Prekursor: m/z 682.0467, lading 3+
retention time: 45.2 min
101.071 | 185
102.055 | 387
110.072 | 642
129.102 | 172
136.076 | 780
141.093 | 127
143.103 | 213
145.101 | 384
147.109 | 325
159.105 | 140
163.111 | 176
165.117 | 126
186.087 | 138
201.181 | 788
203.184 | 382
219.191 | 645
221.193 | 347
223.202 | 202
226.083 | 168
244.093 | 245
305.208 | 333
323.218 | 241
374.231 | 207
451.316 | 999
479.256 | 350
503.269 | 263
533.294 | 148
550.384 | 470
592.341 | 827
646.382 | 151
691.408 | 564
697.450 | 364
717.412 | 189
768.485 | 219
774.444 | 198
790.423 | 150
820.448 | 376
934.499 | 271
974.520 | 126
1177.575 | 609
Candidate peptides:
  [iTRAQ8plex]-C[Propionamide]LVENAGDVAFVK[iTRAQ8plex], fairly high, 90%
Mods: an iTRAQ 8-plex tag on the N-terminus, propionamide on C1 and an iTRAQ 8-plex tag on K13
Molecular formula: C77[13C]14H150N22[15N]2O26S
Calculated monoisotopic mass: 2043.1284 Da
Precursor mass error: -5.0 ppm
Backbone bonds with an ion: 10 of 12
Neutral mass: 2043.118 Da
Assigned peaks:
ion	m/z
imm E	102.06
int AGD	244.09
y1	451.32
b1	479.26
y2	550.38
b2	592.34
b3	691.41
y3	697.45
y4	768.49
b4	820.45
b5	934.50
b8	1177.58

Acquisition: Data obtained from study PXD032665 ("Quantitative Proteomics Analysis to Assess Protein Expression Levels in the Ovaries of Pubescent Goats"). This sample is of Capra hircus origin. Conditions of this sample: strain: Anhui white goat; material: ovary; itraq mix: prepubertal and pubertal ovaries. Digest: trypsin. The mass spectrometer used for acquisition was Q Exactive HF.